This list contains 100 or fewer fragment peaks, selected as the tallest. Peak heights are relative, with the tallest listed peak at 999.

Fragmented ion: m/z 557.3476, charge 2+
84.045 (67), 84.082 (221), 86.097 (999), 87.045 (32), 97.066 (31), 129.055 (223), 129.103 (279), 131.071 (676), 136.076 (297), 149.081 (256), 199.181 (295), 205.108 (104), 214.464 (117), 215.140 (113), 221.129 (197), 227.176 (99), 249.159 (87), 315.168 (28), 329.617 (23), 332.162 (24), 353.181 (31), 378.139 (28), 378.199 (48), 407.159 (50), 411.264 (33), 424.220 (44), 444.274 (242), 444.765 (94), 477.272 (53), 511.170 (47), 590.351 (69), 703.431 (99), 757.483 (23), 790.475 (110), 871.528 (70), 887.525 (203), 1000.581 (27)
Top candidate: ILPSLLVSGSK (prob. 99%)
Modified residues: none | Calculated monoisotopic mass: 1112.6805 Da | Matched intensity: 46% | Protein: Periodic tryptophan protein 1, putative (PF3D7_1237600, A0A144A0C0) | Residues: 290-300 | Protein's organism: Plasmodium falciparum | Neutral mass: 1112.681 Da
Assigned peaks:
| m/z | ion |
|---|---|
| 86.097 | Imm-L/I |
| 199.181 | a2 |
| 129.103 | y1-H2O |
| 84.082 | Imm-K-NH3 |
| 887.525 | y9 |
| 790.475 | y8 |
| 227.176 | b2 |
| 703.431 | y7 |
| 590.351 | y6 |
| 477.272 | y5 |
| 378.199 | y4 |
| 411.264 | b4 |

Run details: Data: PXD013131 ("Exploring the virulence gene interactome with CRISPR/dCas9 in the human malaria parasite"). Taxon: Plasmodium falciparum 3D7. Formaldehyde cross-linked ring-stage parasites, nuclear chromatin sonicated, anti-HA immunoprecipitation of dCas9-3HA, on-bead trypsin/LysC digestion, C18 StageTip desalting; nanoLC-MS/MS data-dependent label-free on Q Exactive HF-X. Experimental condition: strain: 3D7. Proteins were proteolysed with trypsin. These are HCD spectra acquired on Q Exactive HF-X.